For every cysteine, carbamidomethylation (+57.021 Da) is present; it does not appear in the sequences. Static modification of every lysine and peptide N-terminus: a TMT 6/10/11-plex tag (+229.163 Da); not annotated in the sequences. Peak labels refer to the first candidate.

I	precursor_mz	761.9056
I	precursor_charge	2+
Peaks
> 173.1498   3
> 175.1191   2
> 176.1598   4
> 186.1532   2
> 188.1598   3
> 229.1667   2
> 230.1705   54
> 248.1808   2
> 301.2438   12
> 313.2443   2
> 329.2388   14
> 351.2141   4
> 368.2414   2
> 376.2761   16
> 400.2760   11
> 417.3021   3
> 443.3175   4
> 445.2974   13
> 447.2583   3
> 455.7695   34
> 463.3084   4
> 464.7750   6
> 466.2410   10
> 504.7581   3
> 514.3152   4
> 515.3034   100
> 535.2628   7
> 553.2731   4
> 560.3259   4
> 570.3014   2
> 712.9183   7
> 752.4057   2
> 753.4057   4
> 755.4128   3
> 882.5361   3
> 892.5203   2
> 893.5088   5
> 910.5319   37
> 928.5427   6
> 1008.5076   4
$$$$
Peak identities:
y1	376.2761
y6	1008.5076
y6(2+)	504.7581
b1	329.2388
b2	400.2760
b3	515.3034
y2-H3PO4	445.2974
y3-H3PO4	560.3259
y6-H3PO4	910.5319
y6-H3PO4(2+)	455.7695
a1	301.2438
precursor-H3PO4(2+)	712.9183
internal PPR	351.2141
internal DPPR	466.2410
tag ion	230.1705
Putative peptide: VADPPRDS(ph)K [0.99]
Modified residues: phosphorylation on S8
Elemental formula: C57[13C]8H110N15[15N]2O22P
Monoisotopic mass: 1521.7958 Da
Error: +0.6 ppm
From protein: Neutral amino acid transporter B(0) (SLC1A5, Q15758)
Taxon: Homo sapiens

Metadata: Species sampled: Homo sapiens. Conditions of this sample: strain: MCF-7; material: cells; mixed conditions: estrogen; estrogen plus rapamycin. Source instrument: Q Exactive.